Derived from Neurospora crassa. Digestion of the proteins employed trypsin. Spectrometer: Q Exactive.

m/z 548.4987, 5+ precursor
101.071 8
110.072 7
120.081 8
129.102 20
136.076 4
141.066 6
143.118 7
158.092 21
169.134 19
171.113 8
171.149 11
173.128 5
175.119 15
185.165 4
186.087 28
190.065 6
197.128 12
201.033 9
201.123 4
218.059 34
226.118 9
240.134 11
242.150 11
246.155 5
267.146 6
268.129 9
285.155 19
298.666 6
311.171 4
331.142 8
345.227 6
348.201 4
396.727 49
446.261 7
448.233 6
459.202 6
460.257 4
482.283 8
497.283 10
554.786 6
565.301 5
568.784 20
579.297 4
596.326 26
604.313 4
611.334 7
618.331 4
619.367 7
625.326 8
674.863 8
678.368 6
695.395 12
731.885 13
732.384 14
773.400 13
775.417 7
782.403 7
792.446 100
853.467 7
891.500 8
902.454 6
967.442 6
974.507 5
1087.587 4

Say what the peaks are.
m/z 175.119: y1
m/z 246.155: y2
m/z 345.227: y3
m/z 482.283: y4
m/z 596.326: y5
m/z 298.666: y5++
m/z 695.395: y6
m/z 348.201: y6++
m/z 792.446: y7
m/z 396.727: y7++
m/z 446.261: y8++
m/z 497.283: y14+++
m/z 218.059: b2
m/z 331.142: b3
m/z 459.202: b4
m/z 902.454: b8
m/z 568.784: b10++
m/z 625.326: b11++
m/z 674.863: b12++
m/z 731.885: b13++
m/z 782.403: b14++
m/z 158.092: y1-NH3
m/z 579.297: y5-NH3
m/z 678.368: y6-NH3
m/z 775.417: y7-NH3
m/z 773.400: b14-H2O++
m/z 190.065: a2
m/z 143.118: internal AV-CO
m/z 169.134: internal VP-CO
m/z 171.113: internal AV
m/z 173.128: internal IS-CO
m/z 186.087: internal NA
m/z 197.128: internal VP
m/z 201.123: internal IS
m/z 242.150: internal IQ
m/z 285.155: internal VNA
m/z 311.171: internal PVN
m/z 448.233: internal PVNH
m/z 618.331: internal PVNHVA
m/z 101.071: immonium Q
m/z 110.072: immonium H
m/z 732.384: b13++ 13C

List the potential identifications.
GC(+57.02)IQISSRPHIVNTVNAVPVNHVAR [very high]

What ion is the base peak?
The ion at m/z 792.446 is y7, corresponding to the last 7 residues (PVNHVAR), charge 1+.

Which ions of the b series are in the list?
b2, b3, b4, b8, b10, b11, b12, b13 and b14.